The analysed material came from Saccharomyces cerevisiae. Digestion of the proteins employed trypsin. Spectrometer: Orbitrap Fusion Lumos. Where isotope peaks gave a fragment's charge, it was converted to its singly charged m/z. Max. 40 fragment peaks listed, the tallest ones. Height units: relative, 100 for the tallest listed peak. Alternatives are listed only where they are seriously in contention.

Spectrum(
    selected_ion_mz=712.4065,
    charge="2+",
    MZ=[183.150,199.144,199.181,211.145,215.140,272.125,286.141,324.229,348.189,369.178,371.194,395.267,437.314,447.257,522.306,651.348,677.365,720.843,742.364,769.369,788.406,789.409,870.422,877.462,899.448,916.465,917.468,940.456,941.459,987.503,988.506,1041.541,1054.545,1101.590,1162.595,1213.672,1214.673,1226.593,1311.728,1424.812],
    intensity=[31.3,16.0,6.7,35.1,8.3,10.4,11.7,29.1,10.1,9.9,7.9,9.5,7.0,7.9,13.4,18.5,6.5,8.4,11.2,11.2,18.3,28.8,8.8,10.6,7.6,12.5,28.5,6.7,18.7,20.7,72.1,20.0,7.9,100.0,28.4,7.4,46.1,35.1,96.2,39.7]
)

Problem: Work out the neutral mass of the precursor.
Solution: It is 1422.798 Da, since (m/z − 1.00728) × 2 gives that value.

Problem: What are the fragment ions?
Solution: 183.150 = a2 | 211.145 = b2 | 324.229 = b3 | 395.267 = internal PILA | 437.314 = b4 | 522.306 = y4 | 651.348 = y5 | 788.406 = y6 | 916.465 = y7 | 987.503 = y8 | 1213.672 = y10

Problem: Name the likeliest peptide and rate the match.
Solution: IPILAQHESFLR
Chance of being right: 0.99